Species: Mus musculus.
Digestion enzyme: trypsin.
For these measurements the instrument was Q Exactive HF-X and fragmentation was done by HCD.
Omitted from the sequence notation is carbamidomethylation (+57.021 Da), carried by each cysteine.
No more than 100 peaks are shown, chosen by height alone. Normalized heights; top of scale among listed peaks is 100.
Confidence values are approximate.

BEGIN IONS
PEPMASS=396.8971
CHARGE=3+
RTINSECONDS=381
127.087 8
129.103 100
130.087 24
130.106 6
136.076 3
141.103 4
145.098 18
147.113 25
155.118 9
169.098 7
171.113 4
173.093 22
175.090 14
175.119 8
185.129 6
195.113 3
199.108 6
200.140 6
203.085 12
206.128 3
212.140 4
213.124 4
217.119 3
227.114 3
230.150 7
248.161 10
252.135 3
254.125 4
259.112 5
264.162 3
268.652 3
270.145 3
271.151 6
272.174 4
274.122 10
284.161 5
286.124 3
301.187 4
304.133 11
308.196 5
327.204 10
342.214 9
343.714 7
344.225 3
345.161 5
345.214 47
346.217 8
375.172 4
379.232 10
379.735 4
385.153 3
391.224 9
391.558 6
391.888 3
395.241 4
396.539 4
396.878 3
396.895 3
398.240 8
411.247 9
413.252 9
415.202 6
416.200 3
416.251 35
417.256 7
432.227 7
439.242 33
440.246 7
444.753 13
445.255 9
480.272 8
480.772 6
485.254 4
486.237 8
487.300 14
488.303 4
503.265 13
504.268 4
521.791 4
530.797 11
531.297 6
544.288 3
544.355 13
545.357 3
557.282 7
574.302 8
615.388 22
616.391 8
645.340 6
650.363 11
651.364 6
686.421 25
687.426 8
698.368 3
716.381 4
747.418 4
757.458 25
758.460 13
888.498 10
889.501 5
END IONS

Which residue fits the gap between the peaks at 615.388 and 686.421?
Observed difference: 71.033. Matching residue: alanine (A). Residue mass: 71.037.

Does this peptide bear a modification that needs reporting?
The answer is no.

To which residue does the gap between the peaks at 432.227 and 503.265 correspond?
Difference 71.038, in line with alanine (A) (residue mass 71.037).

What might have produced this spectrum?
KTAMAAAKAPTK (99%)

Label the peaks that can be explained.
129.103 = y1-H2O | 130.087 = y1-NH3 | 130.106 = y1-H2O isotope | 141.103 = int AP-CO | 145.098 = int TA-CO | 147.113 = y1 | 169.098 = int AP | 171.113 = int PT-CO | 173.093 = int TA | 175.090 = int AM-CO | 199.108 = int PT | 200.140 = int AK | 203.085 = int AM | 212.140 = b2-H2O | 213.124 = b2-NH3 | 230.150 = b2 | 248.161 = y2 | 252.135 = b5++ | 264.162 = y5-NH3++ | 270.145 = int APT | 274.122 = int AMA | 284.161 = b3-NH3 | 286.124 = int TAM-H2O | 301.187 = b3 | 304.133 = int TAM | 308.196 = y6++ | 327.204 = y3-H2O | 342.214 = int AAAK | 343.714 = y7++ | 345.161 = int AMAA | 345.214 = y3 | 346.217 = y3 isotope | 375.172 = int TAMA | 379.232 = y8++ | 379.735 = y8++ isotope | 391.224 = precursor-NH3+++ | 391.558 = precursor-NH3+++ isotope | 391.888 = precursor-NH3+++ 2nd isotope | 396.895 = precursor+++ | 398.240 = y4-H2O | 415.202 = b4-NH3 | 416.251 = y4 | 417.256 = y4 isotope | 432.227 = b4 | 444.753 = y9++ | 445.255 = y9++ isotope | 480.272 = y10++ | 480.772 = y10++ isotope | 485.254 = b5-H2O | 486.237 = b5-NH3 | 503.265 = b5 | 504.268 = b5 isotope | 521.791 = b11++ | 530.797 = y11++ | 531.297 = y11++ isotope | 574.302 = b6 | 615.388 = y6 | 616.391 = y6 isotope | 645.340 = b7 | 686.421 = y7 | 687.426 = y7 isotope | 757.458 = y8 | 758.460 = y8 isotope | 888.498 = y9 | 889.501 = y9 isotope

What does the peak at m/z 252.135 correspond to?
Peak m/z 252.135 -> b5++: the first 5 residues (KTAMA), charge 2+.

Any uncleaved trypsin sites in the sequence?
n = 2; after K1 and K8.

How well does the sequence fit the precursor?
Compared with the calculated m/z (396.8972), the error amounts to -0.1 ppm.

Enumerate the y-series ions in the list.
y1, y2, y3, y4, y6, y7, y8, y9, y10 and y11.